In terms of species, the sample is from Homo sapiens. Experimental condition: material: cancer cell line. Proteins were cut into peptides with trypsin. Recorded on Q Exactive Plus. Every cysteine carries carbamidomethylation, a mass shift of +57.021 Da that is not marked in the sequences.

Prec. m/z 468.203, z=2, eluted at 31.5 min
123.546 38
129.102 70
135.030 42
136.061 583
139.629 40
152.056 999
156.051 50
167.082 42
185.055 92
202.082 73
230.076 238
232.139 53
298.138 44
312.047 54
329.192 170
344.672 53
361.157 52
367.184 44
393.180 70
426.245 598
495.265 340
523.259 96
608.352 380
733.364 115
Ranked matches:
#1 NDIS[Phospho]PPGR [99%]
Calculated monoisotopic mass: 934.3910 Da
Explained intensity: 43%
Protein match: DNA excision repair protein ERCC-6-like (ERCC6L, Q2NKX8)
Position in protein: 1066-1073
Taxon: Homo sapiens
Precursor neutral mass: 934.391 Da
Order taken from the database: N1-D2, I3-S4, G7-R8
Peak annotations:
ion	m/z
a2	202.082
b2	230.076
y2	232.139
y3	329.192
y4	426.245
y5-98	495.265
y6-98	608.352